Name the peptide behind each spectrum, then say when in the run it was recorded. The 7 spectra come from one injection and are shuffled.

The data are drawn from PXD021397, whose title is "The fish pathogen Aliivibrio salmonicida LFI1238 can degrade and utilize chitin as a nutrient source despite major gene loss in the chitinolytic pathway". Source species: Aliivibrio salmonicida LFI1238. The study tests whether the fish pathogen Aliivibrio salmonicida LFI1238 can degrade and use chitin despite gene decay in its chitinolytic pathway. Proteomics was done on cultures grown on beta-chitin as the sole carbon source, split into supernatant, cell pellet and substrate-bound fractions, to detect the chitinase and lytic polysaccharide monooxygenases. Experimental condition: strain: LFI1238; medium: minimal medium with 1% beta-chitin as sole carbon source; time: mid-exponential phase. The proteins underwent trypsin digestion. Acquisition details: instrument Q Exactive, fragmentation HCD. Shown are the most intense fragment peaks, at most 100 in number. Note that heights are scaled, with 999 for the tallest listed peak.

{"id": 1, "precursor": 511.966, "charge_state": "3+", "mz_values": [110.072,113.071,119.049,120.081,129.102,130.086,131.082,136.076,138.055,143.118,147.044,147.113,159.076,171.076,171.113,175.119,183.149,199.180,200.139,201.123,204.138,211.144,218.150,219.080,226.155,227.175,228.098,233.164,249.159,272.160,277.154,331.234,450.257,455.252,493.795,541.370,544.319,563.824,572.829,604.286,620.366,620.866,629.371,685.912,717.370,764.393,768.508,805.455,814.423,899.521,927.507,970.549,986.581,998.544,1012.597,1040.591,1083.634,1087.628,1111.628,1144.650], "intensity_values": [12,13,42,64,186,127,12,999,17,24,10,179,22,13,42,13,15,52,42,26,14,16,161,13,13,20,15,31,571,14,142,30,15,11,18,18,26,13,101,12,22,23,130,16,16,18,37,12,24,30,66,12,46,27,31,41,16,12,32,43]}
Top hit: YLLGTSMARPIIAK (very high, 99%)
Explained peaks:
m/z 129.102: y1-H2O
m/z 130.086: y1-NH3
m/z 131.082: internal GT-CO
m/z 136.076: Imm-Y
m/z 143.118: internal LG-CO
m/z 147.113: y1
m/z 159.076: internal GT
m/z 171.113: internal LG
m/z 183.149: internal PI-CO
m/z 199.180: internal LL-CO
m/z 200.139: y2-H2O
m/z 201.123: y2-NH3
m/z 211.144: internal PI
m/z 218.150: y2
m/z 219.080: internal SM
m/z 227.175: internal LL
m/z 249.159: a2
m/z 272.160: internal LGT
m/z 277.154: b2
m/z 331.234: y3
m/z 493.795: y9++
m/z 541.370: y5
m/z 544.319: y10++
m/z 563.824: y11-H2O++
m/z 572.829: y11++
m/z 620.366: y12-H2O++
m/z 620.866: y12-H2O++ isotope
m/z 629.371: y12++
m/z 685.912: y13++
m/z 768.508: y7
m/z 986.581: y9
m/z 1087.628: y10
m/z 1144.650: y11
Eluted at 30.9 min

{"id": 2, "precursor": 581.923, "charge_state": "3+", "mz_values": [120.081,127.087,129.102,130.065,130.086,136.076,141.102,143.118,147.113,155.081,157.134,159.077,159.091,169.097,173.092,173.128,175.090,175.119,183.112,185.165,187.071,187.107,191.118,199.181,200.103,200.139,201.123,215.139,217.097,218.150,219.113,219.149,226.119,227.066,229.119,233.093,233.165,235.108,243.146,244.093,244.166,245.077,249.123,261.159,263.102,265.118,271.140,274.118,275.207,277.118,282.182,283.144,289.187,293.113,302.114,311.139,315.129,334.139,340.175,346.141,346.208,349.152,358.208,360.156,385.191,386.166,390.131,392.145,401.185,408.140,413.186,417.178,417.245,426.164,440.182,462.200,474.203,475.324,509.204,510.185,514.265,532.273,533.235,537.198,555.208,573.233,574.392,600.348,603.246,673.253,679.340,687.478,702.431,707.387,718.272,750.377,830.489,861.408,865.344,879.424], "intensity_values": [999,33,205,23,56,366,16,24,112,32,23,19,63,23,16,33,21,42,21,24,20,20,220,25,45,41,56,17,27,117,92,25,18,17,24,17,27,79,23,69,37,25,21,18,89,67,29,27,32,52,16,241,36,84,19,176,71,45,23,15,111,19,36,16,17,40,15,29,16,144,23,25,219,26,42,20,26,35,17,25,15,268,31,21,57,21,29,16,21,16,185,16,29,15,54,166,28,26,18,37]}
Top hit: YFYEDFEAFDAGAAK (very high, 99%)
Explained peaks:
m/z 120.081: Imm-F
m/z 129.102: y1-H2O
m/z 130.086: y1-NH3
m/z 136.076: Imm-Y
m/z 147.113: y1
m/z 159.077: internal DA-CO
m/z 187.071: internal DA
m/z 191.118: internal AF-CO
m/z 200.103: internal AGA
m/z 200.139: y2-H2O
m/z 201.123: y2-NH3
m/z 218.150: y2
m/z 219.113: internal AF
m/z 227.066: internal ED-H2O
m/z 235.108: internal DF-CO
m/z 244.093: internal DAG
m/z 245.077: internal ED
m/z 249.123: internal FE-CO
m/z 263.102: internal DF
m/z 265.118: internal YE-CO
m/z 271.140: internal AGAA
m/z 277.118: internal FE
m/z 283.144: a2
m/z 289.187: y3
m/z 293.113: internal YE
m/z 311.139: b2
m/z 315.129: internal DAGA
m/z 334.139: internal AFD
m/z 340.175: y7++
m/z 346.208: y4
m/z 390.131: internal YED-H2O
m/z 392.145: internal EDF
m/z 408.140: internal YED
m/z 417.245: y5
m/z 440.182: internal FYE
m/z 474.203: b3
m/z 514.265: y6-H2O
m/z 532.273: y6
m/z 555.208: internal FYED
m/z 603.246: b4
m/z 679.340: y7
m/z 718.272: b5
m/z 750.377: y8
m/z 861.408: y9-H2O
m/z 865.344: b6
m/z 879.424: y9
Eluted at 47.5 min

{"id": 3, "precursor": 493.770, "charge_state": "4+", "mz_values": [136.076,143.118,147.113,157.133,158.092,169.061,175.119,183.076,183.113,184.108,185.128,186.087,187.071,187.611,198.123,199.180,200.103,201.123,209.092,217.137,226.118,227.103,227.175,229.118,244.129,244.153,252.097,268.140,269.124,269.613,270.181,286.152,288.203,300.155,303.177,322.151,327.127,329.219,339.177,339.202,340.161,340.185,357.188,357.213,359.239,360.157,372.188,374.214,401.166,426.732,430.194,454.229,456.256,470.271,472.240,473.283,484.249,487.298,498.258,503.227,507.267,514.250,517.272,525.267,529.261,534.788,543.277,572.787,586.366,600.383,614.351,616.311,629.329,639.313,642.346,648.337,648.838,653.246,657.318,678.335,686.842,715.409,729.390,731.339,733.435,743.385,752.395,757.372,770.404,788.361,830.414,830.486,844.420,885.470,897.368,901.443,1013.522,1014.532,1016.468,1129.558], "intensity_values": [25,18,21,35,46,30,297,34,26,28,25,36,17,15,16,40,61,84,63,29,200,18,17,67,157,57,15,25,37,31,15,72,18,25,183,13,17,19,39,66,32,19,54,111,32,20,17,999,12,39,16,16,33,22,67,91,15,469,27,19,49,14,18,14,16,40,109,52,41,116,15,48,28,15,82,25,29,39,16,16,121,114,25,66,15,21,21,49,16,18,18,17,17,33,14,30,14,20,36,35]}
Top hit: DKIDAVDKQMLDLLAQR (very high, 99%)
Explained peaks:
m/z 157.133: internal LA-CO
m/z 158.092: y1-NH3
m/z 175.119: y1
m/z 185.128: internal LA
m/z 187.071: internal DA
m/z 187.611: y3++
m/z 199.180: internal LL-CO
m/z 200.103: internal AQ
m/z 201.123: internal ID-CO
m/z 226.118: b2-H2O
m/z 227.103: b2-NH3
m/z 227.175: internal LL
m/z 229.118: internal ID
m/z 244.129: b2
m/z 244.153: y4++
m/z 286.152: y2-NH3
m/z 300.155: internal IDA
m/z 303.177: y2
m/z 329.219: a3
m/z 339.202: b3-H2O
m/z 340.185: b3-NH3
m/z 357.188: y3-NH3
m/z 357.213: b3
m/z 360.157: internal MLD
m/z 372.188: internal DKQ
m/z 374.214: y3
m/z 401.166: internal DAVD
m/z 454.229: b4-H2O
m/z 470.271: y4-NH3
m/z 472.240: b4
m/z 487.298: y4
m/z 498.258: b9-H2O++
m/z 503.227: internal DKQM
m/z 507.267: b9++
m/z 525.267: b5-H2O
m/z 543.277: b5
m/z 572.787: b10++
m/z 600.383: y5
m/z 614.351: a6
m/z 629.329: b11++
m/z 642.346: b6
m/z 678.335: b12-NH3++
m/z 686.842: b12++
m/z 715.409: y6
m/z 743.385: b13++
m/z 757.372: b7
m/z 885.470: b8
m/z 1013.522: b9
Eluted at 43.3 min

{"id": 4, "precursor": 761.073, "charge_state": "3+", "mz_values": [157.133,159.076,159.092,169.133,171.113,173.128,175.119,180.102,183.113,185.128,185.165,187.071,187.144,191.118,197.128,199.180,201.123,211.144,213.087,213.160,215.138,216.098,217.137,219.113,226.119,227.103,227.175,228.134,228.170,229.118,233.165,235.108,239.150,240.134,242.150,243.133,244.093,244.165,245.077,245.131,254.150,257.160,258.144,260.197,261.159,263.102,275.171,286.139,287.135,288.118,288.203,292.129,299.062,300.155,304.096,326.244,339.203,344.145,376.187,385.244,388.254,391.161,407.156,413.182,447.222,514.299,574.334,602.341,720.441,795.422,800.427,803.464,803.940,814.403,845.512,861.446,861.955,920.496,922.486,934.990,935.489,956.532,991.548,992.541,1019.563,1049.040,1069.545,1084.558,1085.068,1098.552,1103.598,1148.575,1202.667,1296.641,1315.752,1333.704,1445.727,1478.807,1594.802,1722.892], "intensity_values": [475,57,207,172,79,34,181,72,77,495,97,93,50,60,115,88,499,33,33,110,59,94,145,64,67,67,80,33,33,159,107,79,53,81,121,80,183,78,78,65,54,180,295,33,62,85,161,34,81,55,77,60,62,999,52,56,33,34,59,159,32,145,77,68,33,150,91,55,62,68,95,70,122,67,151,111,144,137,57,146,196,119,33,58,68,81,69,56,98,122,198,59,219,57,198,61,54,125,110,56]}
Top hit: IADIFDQYLVFRPEWIQK (very high, 99%)
Explained peaks:
m/z 157.133: a2
m/z 159.092: Imm-W
m/z 185.128: b2
m/z 257.160: y2-H2O
m/z 258.144: y2-NH3
m/z 275.171: y2
m/z 300.155: b3
m/z 376.187: internal DIF
m/z 388.254: y3
m/z 391.161: internal FDQ
m/z 407.156: internal DQY
m/z 413.182: internal PEW
m/z 447.222: internal ADIF
m/z 574.334: y4
m/z 795.422: y12-NH3++
m/z 800.427: y6
m/z 803.940: y12++
m/z 861.446: y13++
m/z 861.955: y13++ isotope
m/z 934.990: y14++
m/z 935.489: y14++ isotope
m/z 956.532: y7
m/z 1049.040: y16++
m/z 1084.558: y17++
m/z 1085.068: y17++ isotope
m/z 1103.598: y8
m/z 1202.667: y9
m/z 1315.752: y10
m/z 1478.807: y11
Eluted at 59.7 min

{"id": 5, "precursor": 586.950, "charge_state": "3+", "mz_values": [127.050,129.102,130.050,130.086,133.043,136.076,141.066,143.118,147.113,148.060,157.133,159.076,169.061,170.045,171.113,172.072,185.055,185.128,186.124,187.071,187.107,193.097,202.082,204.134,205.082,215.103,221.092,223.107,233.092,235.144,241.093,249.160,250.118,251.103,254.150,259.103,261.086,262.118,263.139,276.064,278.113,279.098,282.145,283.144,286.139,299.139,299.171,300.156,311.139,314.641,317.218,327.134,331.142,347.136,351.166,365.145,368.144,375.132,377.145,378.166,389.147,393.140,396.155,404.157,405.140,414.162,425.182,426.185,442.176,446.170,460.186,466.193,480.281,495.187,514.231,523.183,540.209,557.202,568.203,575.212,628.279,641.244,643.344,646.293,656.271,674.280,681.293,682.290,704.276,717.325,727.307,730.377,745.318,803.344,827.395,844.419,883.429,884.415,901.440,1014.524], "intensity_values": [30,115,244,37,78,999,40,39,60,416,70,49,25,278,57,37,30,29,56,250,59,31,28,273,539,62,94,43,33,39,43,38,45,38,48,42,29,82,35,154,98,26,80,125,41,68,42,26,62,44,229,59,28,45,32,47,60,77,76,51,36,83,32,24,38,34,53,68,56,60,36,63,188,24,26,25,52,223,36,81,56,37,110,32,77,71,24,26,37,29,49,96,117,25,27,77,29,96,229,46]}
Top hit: EGLC[Carbamidomethyl]DVALGNSYYLGK (very high, 99%)
Explained peaks:
m/z 129.102: y1-H2O
m/z 130.086: y1-NH3
m/z 133.043: Imm-C(cam)
m/z 136.076: Imm-Y
m/z 143.118: internal GL-CO
m/z 147.113: y1
m/z 157.133: internal AL-CO
m/z 159.076: a2
m/z 169.061: b2-H2O
m/z 171.113: internal GL
m/z 172.072: internal GN
m/z 185.128: internal AL
m/z 186.124: y2-H2O
m/z 187.071: b2
m/z 187.107: y2-NH3
m/z 202.082: internal NS
m/z 204.134: y2
m/z 215.103: internal DV
m/z 223.107: internal SY-CO
m/z 233.092: internal SY-H2O
m/z 241.093: internal GNS-H2O
m/z 251.103: internal SY
m/z 259.103: internal GNS
m/z 276.064: internal C[Carbamidomethyl]D
m/z 282.145: b3-H2O
m/z 286.139: internal DVA
m/z 299.139: internal YY-CO
m/z 300.156: b3
m/z 317.218: y3
m/z 327.134: internal YY
m/z 331.142: internal GLC[Carbamidomethyl]
m/z 347.136: internal NSY-H2O
m/z 365.145: internal NSY
m/z 375.132: internal C[Carbamidomethyl]DV
m/z 389.147: internal LC[Carbamidomethyl]D
m/z 442.176: b4-H2O
m/z 446.170: internal GLC[Carbamidomethyl]D
m/z 460.186: b4
m/z 480.281: y4
m/z 557.202: b5-H2O
m/z 575.212: b5
m/z 643.344: y5
m/z 656.271: b6-H2O
m/z 674.280: b6
m/z 717.325: a7
m/z 727.307: b7-H2O
m/z 730.377: y6
m/z 745.318: b7
m/z 827.395: y7-NH3
m/z 844.419: y7
m/z 883.429: y8-H2O
m/z 884.415: y8-NH3
m/z 901.440: y8
m/z 1014.524: y9
Eluted at 42.4 min

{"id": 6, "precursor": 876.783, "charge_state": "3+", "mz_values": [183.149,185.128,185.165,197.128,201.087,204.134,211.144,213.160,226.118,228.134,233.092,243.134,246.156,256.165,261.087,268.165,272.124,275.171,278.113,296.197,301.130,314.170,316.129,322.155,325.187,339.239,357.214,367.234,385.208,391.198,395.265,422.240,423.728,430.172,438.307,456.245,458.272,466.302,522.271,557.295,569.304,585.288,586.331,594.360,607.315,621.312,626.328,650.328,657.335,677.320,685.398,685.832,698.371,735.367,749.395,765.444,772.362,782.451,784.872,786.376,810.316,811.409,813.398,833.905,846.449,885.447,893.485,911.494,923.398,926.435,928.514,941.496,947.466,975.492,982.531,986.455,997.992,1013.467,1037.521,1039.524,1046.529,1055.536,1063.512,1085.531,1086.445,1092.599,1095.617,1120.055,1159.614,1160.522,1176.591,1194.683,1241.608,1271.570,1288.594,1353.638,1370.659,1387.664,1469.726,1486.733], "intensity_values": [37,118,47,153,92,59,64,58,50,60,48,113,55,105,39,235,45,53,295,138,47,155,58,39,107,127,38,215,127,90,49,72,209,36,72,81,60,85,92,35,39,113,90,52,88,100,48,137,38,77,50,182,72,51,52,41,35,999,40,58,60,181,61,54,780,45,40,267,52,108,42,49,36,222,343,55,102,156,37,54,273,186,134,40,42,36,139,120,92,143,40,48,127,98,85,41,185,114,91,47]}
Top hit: AALEAELDKNWEVLAEPVQTVM[Oxidation]R (very high, 99%)
Explained peaks:
m/z 256.165: b3
m/z 314.170: internal ALE
m/z 322.155: y2
m/z 325.187: internal PVQ
m/z 357.214: a4
m/z 385.208: b4
m/z 423.728: y7++
m/z 430.172: internal NWE
m/z 456.245: b5
m/z 458.272: y4-CH4SO
m/z 522.271: y4
m/z 557.295: a6
m/z 585.288: b6
m/z 586.331: y5-CH4SO
m/z 621.312: b11++
m/z 650.328: y5
m/z 677.320: b12-NH3++
m/z 685.398: y6-CH4SO
m/z 685.832: b12++
m/z 698.371: b7
m/z 735.367: b13++
m/z 749.395: y6
m/z 782.451: y7-CH4SO
m/z 813.398: b8
m/z 846.449: y7
m/z 911.494: y8-CH4SO
m/z 941.496: b9
m/z 975.492: y8
m/z 982.531: y9-CH4SO
m/z 1037.521: b10-H2O
m/z 1046.529: y9
m/z 1055.536: b10
m/z 1095.617: y10-CH4SO
m/z 1159.614: y10
m/z 1194.683: y11-CH4SO
m/z 1241.608: b11
m/z 1353.638: b12-NH3
m/z 1370.659: b12
m/z 1469.726: b13
Eluted at 48.3 min

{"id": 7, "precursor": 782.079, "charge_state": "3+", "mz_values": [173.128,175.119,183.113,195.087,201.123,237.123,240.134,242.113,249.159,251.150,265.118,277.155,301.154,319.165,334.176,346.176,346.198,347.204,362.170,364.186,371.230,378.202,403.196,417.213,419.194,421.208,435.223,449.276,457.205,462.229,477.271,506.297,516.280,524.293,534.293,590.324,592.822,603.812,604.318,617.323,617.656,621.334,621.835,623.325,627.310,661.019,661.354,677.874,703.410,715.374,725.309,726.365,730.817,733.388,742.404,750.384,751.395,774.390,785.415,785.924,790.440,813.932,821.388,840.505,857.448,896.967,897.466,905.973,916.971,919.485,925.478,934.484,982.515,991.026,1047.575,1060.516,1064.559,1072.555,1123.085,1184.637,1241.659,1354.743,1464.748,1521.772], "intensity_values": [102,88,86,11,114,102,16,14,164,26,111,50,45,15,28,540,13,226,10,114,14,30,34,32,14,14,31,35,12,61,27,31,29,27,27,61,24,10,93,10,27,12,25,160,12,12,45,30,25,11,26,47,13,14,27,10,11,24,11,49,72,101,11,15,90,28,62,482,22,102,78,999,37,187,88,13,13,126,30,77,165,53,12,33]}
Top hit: VTYLGPSGSQIGHKESIKDTAR (very high, 99%)
Explained peaks:
m/z 173.128: a2
m/z 175.119: y1
m/z 183.113: b2-H2O
m/z 195.087: internal GH
m/z 201.123: b2
m/z 237.123: internal TY-CO
m/z 242.113: internal GPS
m/z 249.159: internal YL-CO
m/z 265.118: internal TY
m/z 277.155: internal YL
m/z 334.176: internal YLG
m/z 346.176: b3-H2O
m/z 347.204: y3
m/z 364.186: b3
m/z 378.202: internal TYL
m/z 435.223: internal TYLG
m/z 449.276: a4
m/z 457.205: internal PSGSQ
m/z 462.229: y4
m/z 477.271: b4
m/z 506.297: a5
m/z 516.280: b5-H2O
m/z 524.293: y9++
m/z 534.293: b5
m/z 590.324: y5
m/z 592.822: y10++
m/z 621.334: y11++
m/z 661.019: y19+++
m/z 677.874: y12++
m/z 703.410: y6
m/z 715.374: y20+++
m/z 733.388: y13-NH3++
m/z 785.415: y14++
m/z 790.440: y7
m/z 813.932: y15++
m/z 857.448: y16++
m/z 896.967: y17-H2O++
m/z 897.466: y17-NH3++
m/z 905.973: y17++
m/z 919.485: y8
m/z 925.478: y18-H2O++
m/z 934.484: y18++
m/z 982.515: y19-NH3++
m/z 991.026: y19++
m/z 1047.575: y9
m/z 1072.555: y20++
m/z 1123.085: y21++
m/z 1184.637: y10
m/z 1241.659: y11
m/z 1354.743: y12
Eluted at 16.4 min